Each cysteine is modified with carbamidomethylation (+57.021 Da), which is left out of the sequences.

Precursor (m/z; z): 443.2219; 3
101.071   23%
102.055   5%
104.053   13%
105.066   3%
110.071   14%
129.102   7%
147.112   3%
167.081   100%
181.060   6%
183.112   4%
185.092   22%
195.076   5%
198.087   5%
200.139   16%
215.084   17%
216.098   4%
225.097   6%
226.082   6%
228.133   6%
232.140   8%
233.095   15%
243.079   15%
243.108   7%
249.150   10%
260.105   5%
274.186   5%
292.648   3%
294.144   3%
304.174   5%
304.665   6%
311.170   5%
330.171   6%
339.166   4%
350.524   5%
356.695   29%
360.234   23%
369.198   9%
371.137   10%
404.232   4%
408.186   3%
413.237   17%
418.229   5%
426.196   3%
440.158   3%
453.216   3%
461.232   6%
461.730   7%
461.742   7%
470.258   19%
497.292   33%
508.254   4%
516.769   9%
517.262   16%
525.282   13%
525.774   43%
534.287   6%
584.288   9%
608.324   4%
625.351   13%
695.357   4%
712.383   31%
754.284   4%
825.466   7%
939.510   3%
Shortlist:
1. EMQNLSQHGRK - firm
Theoretical neutral mass: 1326.6463 Da
Precursor error: -1.8 ppm
Bond coverage: 8 of 10
Protein's organism: Homo sapiens
Observed mass: 1326.644 Da
Peak annotations:
147.11,y1
360.23,y3
497.29,y4
249.15,y4++
625.35,y5
712.38,y6
356.70,y6++
825.47,y7
413.24,y7++
939.51,y8
470.26,y8++
534.29,y9++
129.10,y1-H2O
608.32,y5-NH3
304.67,y5-NH3++
695.36,y6-NH3
404.23,y7-H2O++
461.74,y8-NH3++
525.28,y9-H2O++
525.77,y9-NH3++
243.08,b2-H2O
371.14,b3-H2O
102.06,a1
233.10,a2
198.09,internal SQ-H2O
200.14,internal NL-CO
216.10,internal SQ
228.13,internal NL
243.11,internal QN
260.11,internal MQ
101.07,Imm-Q
104.05,Imm-M
110.07,Imm-H

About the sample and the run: Origin (species): Homo sapiens. Conditions of this sample: strain: HEK293; material: cells; extract: total proteome; method: SILAC labelling; fraction: 08. Digestion of the proteins employed trypsin. Fragmentation was carried out by HCD.